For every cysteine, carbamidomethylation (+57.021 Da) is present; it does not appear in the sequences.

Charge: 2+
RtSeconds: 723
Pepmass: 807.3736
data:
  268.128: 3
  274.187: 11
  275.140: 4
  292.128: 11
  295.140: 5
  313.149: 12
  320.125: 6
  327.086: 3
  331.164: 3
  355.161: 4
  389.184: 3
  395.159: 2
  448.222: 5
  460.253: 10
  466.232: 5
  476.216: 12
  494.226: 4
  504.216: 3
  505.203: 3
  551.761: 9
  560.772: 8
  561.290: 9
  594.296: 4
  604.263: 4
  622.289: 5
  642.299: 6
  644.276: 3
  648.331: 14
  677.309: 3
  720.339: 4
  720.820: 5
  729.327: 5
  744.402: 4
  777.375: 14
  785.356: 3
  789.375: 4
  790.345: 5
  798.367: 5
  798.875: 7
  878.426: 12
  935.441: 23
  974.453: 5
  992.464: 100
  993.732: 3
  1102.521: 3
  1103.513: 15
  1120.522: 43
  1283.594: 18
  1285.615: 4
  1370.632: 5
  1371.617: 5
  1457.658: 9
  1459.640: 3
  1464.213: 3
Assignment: GVSSYQGGTESTGEVR (confident)
Molecular formula: C65H104N20O28
Precursor error: -0.2 ppm
Bonds covered: 12 of 15
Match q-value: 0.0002
Protein: Hypoxanthine phosphoribosyltransferase (hpt, Q1D299)
Species: Myxococcus xanthus
Measured neutral mass: 1612.733 Da
Cleavage: one end was not made by the enzyme
Order not shown by the fragments: G1-V2, G13-E14, V15-R16
Matched peaks:
y2 274.19
y4 460.25
y5 561.29
y6 648.33
y7 777.38
y8 878.43
y9 935.44
y10 992.46
y11 1120.52
y11^2+ 560.77
y12 1283.59
y12^2+ 642.30
y13 1370.63
y14 1457.66
y14^2+ 729.33
b4 331.16
b5 494.23
b6 622.29
y10-H2O 974.45
y11-H2O 1102.52
y11-NH3 1103.51
y11-H2O^2+ 551.76
y13-NH3^2+ 677.31
y14-NH3^2+ 720.82
b4-H2O 313.15
b5-H2O 476.22
b6-H2O 604.26
a5 466.23
p-H2O^2+ 798.37
p-NH3^2+ 798.88
internal YQ 292.13

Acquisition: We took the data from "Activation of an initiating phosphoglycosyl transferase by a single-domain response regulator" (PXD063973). The sample was prepared from Myxococcus xanthus DK 1622. Peptides were generated by digestion with trypsin. The instrument was Orbitrap Exploris 480, and the fragmentation method was HCD.